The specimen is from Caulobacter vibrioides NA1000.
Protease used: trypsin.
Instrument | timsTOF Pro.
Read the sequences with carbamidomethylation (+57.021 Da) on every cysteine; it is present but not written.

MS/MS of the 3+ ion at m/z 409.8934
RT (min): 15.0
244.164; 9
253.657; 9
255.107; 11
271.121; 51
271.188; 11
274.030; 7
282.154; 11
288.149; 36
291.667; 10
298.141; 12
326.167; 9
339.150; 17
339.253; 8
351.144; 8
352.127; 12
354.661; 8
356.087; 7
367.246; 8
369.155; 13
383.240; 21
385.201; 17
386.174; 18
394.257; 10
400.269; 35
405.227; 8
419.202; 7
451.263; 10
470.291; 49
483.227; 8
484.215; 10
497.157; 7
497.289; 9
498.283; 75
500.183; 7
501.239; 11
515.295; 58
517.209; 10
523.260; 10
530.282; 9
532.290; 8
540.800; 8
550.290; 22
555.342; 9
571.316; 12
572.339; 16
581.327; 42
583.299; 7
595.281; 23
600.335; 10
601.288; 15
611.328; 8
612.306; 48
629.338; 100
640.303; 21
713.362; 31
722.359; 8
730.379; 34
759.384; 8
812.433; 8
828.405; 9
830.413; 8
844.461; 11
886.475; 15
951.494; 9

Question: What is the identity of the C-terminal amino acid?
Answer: K, lysine.

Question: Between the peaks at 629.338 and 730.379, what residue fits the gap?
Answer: The gap amounts to 101.041; the matching residue is threonine (T) at residue mass 101.048.

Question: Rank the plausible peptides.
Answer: {"MRPLTNDRPK": "99%"}

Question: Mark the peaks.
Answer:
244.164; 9 y2+
253.657; 9 ?
255.107; 11 ?
271.121; 51 b2-NH3+
271.188; 11 ?
274.030; 7 ?
282.154; 11 ?
288.149; 36 b2+
291.667; 10 ?
298.141; 12 ?
326.167; 9 ?
339.150; 17 ?
339.253; 8 ?
351.144; 8 ?
352.127; 12 ?
354.661; 8 ?
356.087; 7 ?
367.246; 8 internal-RPL
369.155; 13 ?
383.240; 21 y3-NH3+
385.201; 17 b3+
386.174; 18 ?
394.257; 10 ?
400.269; 35 y3+
405.227; 8 ?
419.202; 7 ?
451.263; 10 ?
470.291; 49 a4+
483.227; 8 ?
484.215; 10 ?
497.157; 7 ?
497.289; 9 y4-H2O+
498.283; 75 b4+
500.183; 7 ?
501.239; 11 ?
515.295; 58 y4+
517.209; 10 ?
523.260; 10 ?
530.282; 9 ?
532.290; 8 ?
540.800; 8 ?
550.290; 22 ?
555.342; 9 ?
571.316; 12 ?
572.339; 16 ?
581.327; 42 b5-H2O+
583.299; 7 ?
595.281; 23 ?
600.335; 10 ?
601.288; 15 ?
611.328; 8 y5-H2O+
612.306; 48 y5-NH3+
629.338; 100 y5+
640.303; 21 ?
713.362; 31 y6-NH3+
722.359; 8 ?
730.379; 34 y6+
759.384; 8 ?
812.433; 8 ?
828.405; 9 b7+
830.413; 8 ?
844.461; 11 ?
886.475; 15 ?
951.494; 9 ?

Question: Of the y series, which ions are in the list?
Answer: y2, y3, y4, y5 and y6.

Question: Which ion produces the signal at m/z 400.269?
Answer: The signal at m/z 400.269 is annotated y3+: the last 3 residues (RPK), charge 1+.